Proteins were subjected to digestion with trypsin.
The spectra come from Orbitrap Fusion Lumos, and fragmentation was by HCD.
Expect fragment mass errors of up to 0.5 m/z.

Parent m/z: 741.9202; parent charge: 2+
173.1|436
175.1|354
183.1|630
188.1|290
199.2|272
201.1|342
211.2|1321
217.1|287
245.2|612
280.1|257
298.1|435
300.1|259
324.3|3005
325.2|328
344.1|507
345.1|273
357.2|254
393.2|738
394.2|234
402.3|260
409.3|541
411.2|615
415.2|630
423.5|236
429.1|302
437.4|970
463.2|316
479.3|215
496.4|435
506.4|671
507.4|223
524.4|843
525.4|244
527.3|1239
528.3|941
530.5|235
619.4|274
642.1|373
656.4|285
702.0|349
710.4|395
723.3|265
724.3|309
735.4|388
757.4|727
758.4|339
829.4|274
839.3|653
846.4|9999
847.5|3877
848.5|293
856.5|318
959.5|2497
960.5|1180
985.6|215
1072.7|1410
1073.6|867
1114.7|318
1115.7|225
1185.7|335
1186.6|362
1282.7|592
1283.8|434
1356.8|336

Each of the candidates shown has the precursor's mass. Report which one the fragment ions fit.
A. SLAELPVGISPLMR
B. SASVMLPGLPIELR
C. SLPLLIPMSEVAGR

C; SLPLLIPMSEVAGR. b and y ions matched to peaks: 5 for A, 5 for B and 13 for C.

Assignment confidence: secure
Labelled peaks: 173.1 -> a2, 175.1 -> y1, 183.1 -> b2-H2O, 201.1 -> b2, 280.1 -> b3-H2O, 298.1 -> b3, 393.2 -> b4-H2O, 402.3 -> y4, 411.2 -> b4, 496.4 -> a5, 506.4 -> b5-H2O, 507.4 -> b5-H2O iso1, 524.4 -> b5, 525.4 -> b5 iso1, 619.4 -> b6-H2O, 829.4 -> y8-NH3, 846.4 -> y8, 847.5 -> y8 iso1, 959.5 -> y9, 960.5 -> y9 iso1, 1072.7 -> y10, 1073.6 -> y10 iso1, 1185.7 -> y11, 1282.7 -> y12, 1283.8 -> y12 iso1